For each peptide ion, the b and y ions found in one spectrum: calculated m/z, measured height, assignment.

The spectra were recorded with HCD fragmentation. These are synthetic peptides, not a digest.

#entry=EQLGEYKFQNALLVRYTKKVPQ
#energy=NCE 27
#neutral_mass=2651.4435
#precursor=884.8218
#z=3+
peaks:
m/z=147.0764 | relInt=7 | assignment=y1; m/z=244.1292 | relInt=100 | assignment=y2;
m/z=258.1085 | relInt=17 | assignment=b2; m/z=343.1976 | relInt=9 | assignment=y3;
m/z=371.1925 | relInt=3 | assignment=b3; m/z=471.2926 | relInt=2 | assignment=y4;
m/z=557.2566 | relInt=3 | assignment=b5; m/z=720.3199 | relInt=2 | assignment=b6;
m/z=829.4910 | relInt=2 | assignment=y14++; m/z=903.0253 | relInt=5 | assignment=y15++;
m/z=967.0728 | relInt=6 | assignment=y16++; m/z=1048.6044 | relInt=8 | assignment=y17++;
m/z=1091.5864 | relInt=8 | assignment=b18++; m/z=1113.1257 | relInt=2 | assignment=y18++;
m/z=1141.6365 | relInt=12 | assignment=y19++; m/z=1155.6339 | relInt=21 | assignment=b19++;
m/z=1198.1785 | relInt=8 | assignment=y20++; m/z=1205.1681 | relInt=53 | assignment=b20++

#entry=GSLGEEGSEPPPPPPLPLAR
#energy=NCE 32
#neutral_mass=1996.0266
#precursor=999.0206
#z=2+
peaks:
m/z=175.1190 | relInt=5 | assignment=y1; m/z=315.1663 | relInt=2 | assignment=b4;
m/z=456.2929 | relInt=6 | assignment=y4; m/z=527.8240 | relInt=14 | assignment=y10++;
m/z=573.2515 | relInt=2 | assignment=b6; m/z=576.3504 | relInt=25 | assignment=y11++;
m/z=666.4297 | relInt=3 | assignment=y6; m/z=717.3050 | relInt=1 | assignment=b8;
m/z=763.4825 | relInt=10 | assignment=y7; m/z=846.3476 | relInt=3 | assignment=b9;
m/z=860.5353 | relInt=17 | assignment=y8; m/z=957.5880 | relInt=22 | assignment=y9;
m/z=1040.4531 | relInt=2 | assignment=b11; m/z=1054.6407 | relInt=23 | assignment=y10;
m/z=1137.5059 | relInt=2 | assignment=b12; m/z=1151.6935 | relInt=100 | assignment=y11;
m/z=1280.7361 | relInt=5 | assignment=y12; m/z=1367.7682 | relInt=4 | assignment=y13;
m/z=1424.7897 | relInt=6 | assignment=y14; m/z=1553.8323 | relInt=2 | assignment=y15

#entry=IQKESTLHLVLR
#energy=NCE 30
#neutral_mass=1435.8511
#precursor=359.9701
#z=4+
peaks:
m/z=175.1190 | relInt=27 | assignment=y1; m/z=242.1499 | relInt=3 | assignment=b2;
m/z=250.6814 | relInt=1 | assignment=y4++; m/z=288.2030 | relInt=24 | assignment=y2;
m/z=319.2108 | relInt=66 | assignment=y5++; m/z=370.2449 | relInt=3 | assignment=b3;
m/z=375.7529 | relInt=10 | assignment=y6++; m/z=387.2714 | relInt=69 | assignment=y3;
m/z=399.2434 | relInt=5 | assignment=y10+++; m/z=421.5871 | relInt=2 | assignment=b11+++;
m/z=426.2767 | relInt=8 | assignment=y7++; m/z=441.9296 | relInt=1 | assignment=y11+++;
m/z=469.2587 | relInt=1 | assignment=b8++; m/z=469.7927 | relInt=23 | assignment=y8++;
m/z=500.3555 | relInt=100 | assignment=y4; m/z=525.8007 | relInt=12 | assignment=b9++;
m/z=534.3140 | relInt=20 | assignment=y9++; m/z=598.3615 | relInt=5 | assignment=y10++;
m/z=637.4144 | relInt=40 | assignment=y5; m/z=687.3672 | relInt=1 | assignment=b6;
m/z=750.4985 | relInt=6 | assignment=y6; m/z=851.5461 | relInt=2 | assignment=y7;
m/z=938.5782 | relInt=3 | assignment=y8; m/z=1067.6207 | relInt=1 | assignment=y9

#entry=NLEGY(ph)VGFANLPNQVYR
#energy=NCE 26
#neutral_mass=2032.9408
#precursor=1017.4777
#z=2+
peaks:
m/z=175.1190 | relInt=10 | assignment=y1; m/z=228.1343 | relInt=16 | assignment=b2;
m/z=338.1823 | relInt=16 | assignment=y2; m/z=357.1768 | relInt=11 | assignment=b3;
m/z=437.2507 | relInt=8 | assignment=y3; m/z=565.3093 | relInt=2 | assignment=y4;
m/z=657.2280 | relInt=28 | assignment=b5; m/z=756.2964 | relInt=20 | assignment=b6;
m/z=776.4050 | relInt=100 | assignment=y6; m/z=813.3179 | relInt=7 | assignment=b7;
m/z=839.3929 | relInt=6 | assignment=y14++; m/z=889.4890 | relInt=22 | assignment=y7;
m/z=903.9142 | relInt=9 | assignment=y15++; m/z=960.3863 | relInt=8 | assignment=b8;
m/z=1003.5320 | relInt=30 | assignment=y8; m/z=1031.4233 | relInt=6 | assignment=b9;
m/z=1074.5691 | relInt=42 | assignment=y9; m/z=1145.4663 | relInt=8 | assignment=b10;
m/z=1221.6375 | relInt=15 | assignment=y10; m/z=1258.5504 | relInt=22 | assignment=b11;
m/z=1278.6589 | relInt=76 | assignment=y11; m/z=1377.7274 | relInt=29 | assignment=y12;
m/z=1620.7571 | relInt=3 | assignment=y13; m/z=1677.7784 | relInt=13 | assignment=y14

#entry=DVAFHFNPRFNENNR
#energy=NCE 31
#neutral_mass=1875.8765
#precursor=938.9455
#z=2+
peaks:
m/z=175.1190 | relInt=22 | assignment=y1; m/z=215.1026 | relInt=15 | assignment=b2;
m/z=286.1397 | relInt=18 | assignment=b3; m/z=289.1619 | relInt=4 | assignment=y2;
m/z=403.2048 | relInt=23 | assignment=y3; m/z=433.2082 | relInt=5 | assignment=b4;
m/z=570.2671 | relInt=19 | assignment=b5; m/z=646.2903 | relInt=5 | assignment=y5;
m/z=654.3156 | relInt=5 | assignment=y10++; m/z=717.3355 | relInt=15 | assignment=b6;
m/z=722.8451 | relInt=11 | assignment=y11++; m/z=793.3588 | relInt=8 | assignment=y6;
m/z=796.3793 | relInt=5 | assignment=y12++; m/z=831.3784 | relInt=16 | assignment=b7;
m/z=831.8978 | relInt=8 | assignment=y13++; m/z=881.4321 | relInt=100 | assignment=y14++;
m/z=1046.5126 | relInt=9 | assignment=y8; m/z=1307.6239 | relInt=4 | assignment=y10;
m/z=1474.6863 | relInt=7 | assignment=b12; m/z=1588.7291 | relInt=3 | assignment=b13;
m/z=1702.7721 | relInt=4 | assignment=b14

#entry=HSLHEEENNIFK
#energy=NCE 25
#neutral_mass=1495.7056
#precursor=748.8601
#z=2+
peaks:
m/z=147.1128 | relInt=21 | assignment=y1; m/z=225.0982 | relInt=77 | assignment=b2;
m/z=294.1812 | relInt=78 | assignment=y2; m/z=338.1823 | relInt=33 | assignment=b3;
m/z=407.2653 | relInt=8 | assignment=y3; m/z=475.2412 | relInt=22 | assignment=b4;
m/z=488.7096 | relInt=6 | assignment=b8++; m/z=521.3082 | relInt=7 | assignment=y4;
m/z=545.7311 | relInt=100 | assignment=b9++; m/z=580.2725 | relInt=21 | assignment=y9++;
m/z=602.2731 | relInt=58 | assignment=b10++; m/z=604.2838 | relInt=19 | assignment=b5;
m/z=635.3511 | relInt=14 | assignment=y5; m/z=636.8146 | relInt=17 | assignment=y10++;
m/z=675.8073 | relInt=22 | assignment=b11++; m/z=680.3306 | relInt=73 | assignment=y11++;
m/z=733.3264 | relInt=10 | assignment=b6; m/z=764.3937 | relInt=14 | assignment=y6;
m/z=862.3690 | relInt=10 | assignment=b7; m/z=893.4363 | relInt=22 | assignment=y7;
m/z=976.4119 | relInt=5 | assignment=b8; m/z=1022.4789 | relInt=38 | assignment=y8;
m/z=1090.4548 | relInt=20 | assignment=b9; m/z=1159.5378 | relInt=64 | assignment=y9;
m/z=1203.5389 | relInt=59 | assignment=b10; m/z=1272.6219 | relInt=56 | assignment=y10;
m/z=1350.6073 | relInt=14 | assignment=b11; m/z=1359.6539 | relInt=20 | assignment=y11

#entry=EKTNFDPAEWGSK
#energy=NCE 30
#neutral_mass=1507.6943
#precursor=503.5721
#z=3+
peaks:
m/z=147.1128 | relInt=14 | assignment=y1; m/z=234.1448 | relInt=11 | assignment=y2;
m/z=258.1448 | relInt=4 | assignment=b2; m/z=291.1663 | relInt=23 | assignment=y3;
m/z=368.1690 | relInt=4 | assignment=b6++; m/z=387.6927 | relInt=100 | assignment=y7++;
m/z=416.6954 | relInt=5 | assignment=b7++; m/z=473.2354 | relInt=8 | assignment=b4;
m/z=477.2456 | relInt=53 | assignment=y4; m/z=606.2882 | relInt=69 | assignment=y5;
m/z=620.3038 | relInt=5 | assignment=b5; m/z=677.3253 | relInt=57 | assignment=y6;
m/z=735.3308 | relInt=46 | assignment=b6; m/z=774.3781 | relInt=69 | assignment=y7;
m/z=889.4050 | relInt=7 | assignment=y8; m/z=903.4207 | relInt=4 | assignment=b8

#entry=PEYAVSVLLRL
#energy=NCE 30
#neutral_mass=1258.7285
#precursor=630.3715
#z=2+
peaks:
m/z=227.1026 | relInt=96 | assignment=b2; m/z=288.2030 | relInt=6 | assignment=y2;
m/z=390.1660 | relInt=39 | assignment=b3; m/z=401.2871 | relInt=9 | assignment=y3;
m/z=461.2031 | relInt=44 | assignment=b4; m/z=514.3712 | relInt=16 | assignment=y4;
m/z=560.2715 | relInt=15 | assignment=b5; m/z=564.8242 | relInt=10 | assignment=b10++;
m/z=613.4396 | relInt=13 | assignment=y5; m/z=647.3035 | relInt=3 | assignment=b6;
m/z=700.4716 | relInt=94 | assignment=y6; m/z=799.5400 | relInt=61 | assignment=y7;
m/z=870.5771 | relInt=52 | assignment=y8; m/z=1033.6405 | relInt=100 | assignment=y9;
m/z=1162.6830 | relInt=25 | assignment=y10

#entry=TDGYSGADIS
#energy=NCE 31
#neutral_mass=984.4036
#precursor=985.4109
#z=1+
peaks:
m/z=217.0819 | relInt=34 | assignment=b2; m/z=219.1339 | relInt=11 | assignment=y2;
m/z=274.1034 | relInt=89 | assignment=b3; m/z=437.1667 | relInt=47 | assignment=b4;
m/z=524.1987 | relInt=30 | assignment=b5; m/z=581.2202 | relInt=14 | assignment=b6;
m/z=652.2573 | relInt=19 | assignment=b7; m/z=767.2842 | relInt=100 | assignment=b8;
m/z=880.3683 | relInt=10 | assignment=b9

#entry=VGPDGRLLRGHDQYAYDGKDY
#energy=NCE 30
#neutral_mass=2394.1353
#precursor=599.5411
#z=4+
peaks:
m/z=157.0972 | relInt=21 | assignment=b2; m/z=182.0812 | relInt=11 | assignment=y1;
m/z=297.1081 | relInt=19 | assignment=y2; m/z=299.1294 | relInt=1 | assignment=y5++;
m/z=369.1768 | relInt=2 | assignment=b4; m/z=380.6610 | relInt=13 | assignment=y6++;
m/z=416.1796 | relInt=13 | assignment=y7++; m/z=425.2031 | relInt=8 | assignment=y3;
m/z=467.9164 | relInt=93 | assignment=b13+++; m/z=482.2245 | relInt=40 | assignment=y4;
m/z=497.7113 | relInt=2 | assignment=y8++; m/z=522.2708 | relInt=38 | assignment=b14+++;
m/z=545.9498 | relInt=20 | assignment=b15+++; m/z=579.8282 | relInt=13 | assignment=b11++;
m/z=597.2515 | relInt=48 | assignment=y5; m/z=600.3043 | relInt=12 | assignment=b16+++;
m/z=637.3416 | relInt=62 | assignment=b12++; m/z=638.6466 | relInt=5 | assignment=b17+++;
m/z=657.6537 | relInt=2 | assignment=b18+++; m/z=676.3292 | relInt=8 | assignment=y17+++;
m/z=701.3709 | relInt=100 | assignment=b13++; m/z=714.6715 | relInt=1 | assignment=y18+++;
m/z=738.6944 | relInt=6 | assignment=b20+++; m/z=747.0224 | relInt=21 | assignment=y19+++;
m/z=760.3148 | relInt=57 | assignment=y6; m/z=766.0295 | relInt=59 | assignment=y20+++;
m/z=782.9026 | relInt=31 | assignment=b14++; m/z=818.4211 | relInt=34 | assignment=b15++;
m/z=831.3519 | relInt=23 | assignment=y7; m/z=899.9528 | relInt=4 | assignment=b16++;
m/z=957.4663 | relInt=3 | assignment=b17++; m/z=985.9770 | relInt=4 | assignment=b18++;
m/z=994.4153 | relInt=7 | assignment=y8; m/z=1122.4739 | relInt=1 | assignment=y9